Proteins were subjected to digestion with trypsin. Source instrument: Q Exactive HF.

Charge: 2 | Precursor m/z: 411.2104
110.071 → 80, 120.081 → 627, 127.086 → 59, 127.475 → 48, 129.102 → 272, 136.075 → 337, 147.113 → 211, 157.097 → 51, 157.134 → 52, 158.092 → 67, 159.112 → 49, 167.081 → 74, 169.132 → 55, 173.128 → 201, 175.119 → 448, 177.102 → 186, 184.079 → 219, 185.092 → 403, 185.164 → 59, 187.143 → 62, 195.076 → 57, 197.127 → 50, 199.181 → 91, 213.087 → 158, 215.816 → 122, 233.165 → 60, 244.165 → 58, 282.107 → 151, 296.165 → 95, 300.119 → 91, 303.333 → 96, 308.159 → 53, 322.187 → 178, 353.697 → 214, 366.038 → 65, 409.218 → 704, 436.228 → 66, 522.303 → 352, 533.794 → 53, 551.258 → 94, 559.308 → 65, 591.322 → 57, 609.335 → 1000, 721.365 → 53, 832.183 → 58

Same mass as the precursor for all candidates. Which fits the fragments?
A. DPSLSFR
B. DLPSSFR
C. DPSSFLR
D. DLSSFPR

Candidate A, DPSLSFR.

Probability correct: 0.99
What each peak is:
- F immonium, 120.081
- y1-NH3+, 158.092
- y1+, 175.119
- a2+, 185.092
- b2-H2O+, 195.076
- b2+, 213.087
- b3-H2O+, 282.107
- y5-H2O++, 296.165
- b3+, 300.119
- y2+, 322.187
- y6++, 353.697
- y3+, 409.218
- y4+, 522.303
- y5-H2O+, 591.322
- y5+, 609.335